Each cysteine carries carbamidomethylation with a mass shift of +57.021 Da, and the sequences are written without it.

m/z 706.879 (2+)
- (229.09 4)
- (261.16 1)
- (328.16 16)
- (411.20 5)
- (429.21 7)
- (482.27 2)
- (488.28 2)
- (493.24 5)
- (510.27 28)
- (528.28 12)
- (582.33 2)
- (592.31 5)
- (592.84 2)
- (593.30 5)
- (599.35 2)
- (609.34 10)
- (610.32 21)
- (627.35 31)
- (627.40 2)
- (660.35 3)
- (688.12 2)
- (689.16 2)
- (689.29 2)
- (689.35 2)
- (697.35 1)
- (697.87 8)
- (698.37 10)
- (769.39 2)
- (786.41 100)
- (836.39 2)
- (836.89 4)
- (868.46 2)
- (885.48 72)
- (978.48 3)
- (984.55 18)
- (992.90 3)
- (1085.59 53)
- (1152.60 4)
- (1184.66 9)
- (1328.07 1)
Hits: {"NNVTVVPNSNINK": 0.99}
Modified residues: none
Chemical formula: C59H101N19O21
Calculated mass: 1411.7419 Da
Backbone bonds with an ion: 8 of 12
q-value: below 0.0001
Marked peaks: b2 at 229.09, y2 at 261.16, b3 at 328.16, b4-18 at 411.20, b4 at 429.21, y4 at 488.28, b5-18 at 510.27, b5 at 528.28, y11^2 at 592.84, a6 at 599.35, b6-18 at 609.34, b6-17 at 610.32, b6 at 627.35, y6 at 689.35, prec-18^2 at 697.87, prec-17^2 at 698.37, y7-17 at 769.39, y7 at 786.41, y8-17 at 868.46, y8 at 885.48, y9 at 984.55, y10 at 1085.59, b11 at 1152.60, y11 at 1184.66

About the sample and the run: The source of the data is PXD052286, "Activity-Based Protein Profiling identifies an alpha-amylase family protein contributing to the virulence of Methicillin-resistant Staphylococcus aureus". The origin of the sample is Staphylococcus aureus. Recorded for this sample: strain: USA300 JE2; material: cells; medium: tryptic soy agar with 100 mM MgCl2; time: 24 h growth; extract: streptavidin enrichment of probe-labelled proteins. Digestion protease: trypsin. The measurements used LTQ Orbitrap as the mass spectrometer and CID for fragmentation.